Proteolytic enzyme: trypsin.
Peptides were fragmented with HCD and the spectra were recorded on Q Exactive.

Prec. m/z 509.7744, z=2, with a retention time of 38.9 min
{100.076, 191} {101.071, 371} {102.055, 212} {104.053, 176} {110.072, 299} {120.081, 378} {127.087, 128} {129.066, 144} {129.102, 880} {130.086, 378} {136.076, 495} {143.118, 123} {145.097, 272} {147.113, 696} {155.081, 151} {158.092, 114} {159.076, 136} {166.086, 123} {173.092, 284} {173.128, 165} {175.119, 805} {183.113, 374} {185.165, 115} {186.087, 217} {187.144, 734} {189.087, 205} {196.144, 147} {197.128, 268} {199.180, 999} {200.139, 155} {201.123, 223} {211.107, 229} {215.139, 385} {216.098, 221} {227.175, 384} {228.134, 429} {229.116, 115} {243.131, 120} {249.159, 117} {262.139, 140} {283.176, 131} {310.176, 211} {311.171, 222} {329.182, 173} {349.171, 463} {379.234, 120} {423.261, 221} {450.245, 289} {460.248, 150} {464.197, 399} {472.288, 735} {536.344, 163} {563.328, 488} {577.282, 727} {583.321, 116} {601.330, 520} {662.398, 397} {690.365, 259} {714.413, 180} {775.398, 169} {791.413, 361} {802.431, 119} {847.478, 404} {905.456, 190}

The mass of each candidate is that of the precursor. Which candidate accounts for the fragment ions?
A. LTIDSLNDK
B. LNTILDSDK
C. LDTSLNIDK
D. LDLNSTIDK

B

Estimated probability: 0.99
Fragment annotation:
129.102,y1-H2O
577.282,y5
147.113,y1
349.171,y3
228.134,b2
464.197,y4
130.086,y1-NH3
791.413,y7
690.365,y6
211.107,b2-NH3
311.171,b3-H2O
905.456,y8
329.182,b3
200.139,a2
262.139,y2